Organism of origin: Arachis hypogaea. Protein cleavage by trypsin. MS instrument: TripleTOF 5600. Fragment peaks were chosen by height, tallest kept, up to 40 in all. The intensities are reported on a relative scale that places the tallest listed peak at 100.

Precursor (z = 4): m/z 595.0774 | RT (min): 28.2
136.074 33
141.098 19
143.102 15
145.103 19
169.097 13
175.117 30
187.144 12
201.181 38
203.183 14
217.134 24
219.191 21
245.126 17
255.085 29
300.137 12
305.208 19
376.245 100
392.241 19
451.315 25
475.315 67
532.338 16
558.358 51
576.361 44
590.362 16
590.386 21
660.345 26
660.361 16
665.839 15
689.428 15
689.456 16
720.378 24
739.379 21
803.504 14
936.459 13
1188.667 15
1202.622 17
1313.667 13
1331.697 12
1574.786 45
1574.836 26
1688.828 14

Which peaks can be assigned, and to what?
169.10 (internal PA), 175.12 (y1), 245.13 (y2-NH3), 300.14 (internal PAM), 305.21 (cleaved tag), 376.25 (b1), 475.32 (b2), 558.36 (b3-H2O), 576.36 (b3), 660.35 (y6), 665.84 (y12^2), 689.46 (b4), 739.38 (y13^2), 803.50 (b5), 1202.62 (y11), 1313.67 (y12-NH3), 1574.79 (y14), 1688.83 (y15)

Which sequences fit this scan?
[+304.2054]-AVTINPFQSEGLRPAMVSR - near certain, 99%

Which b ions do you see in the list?
b1, b2, b3, b4 and b5.

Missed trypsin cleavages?
No, none.

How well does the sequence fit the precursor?
The calculated m/z is 595.0795, so the error is -3.6 ppm.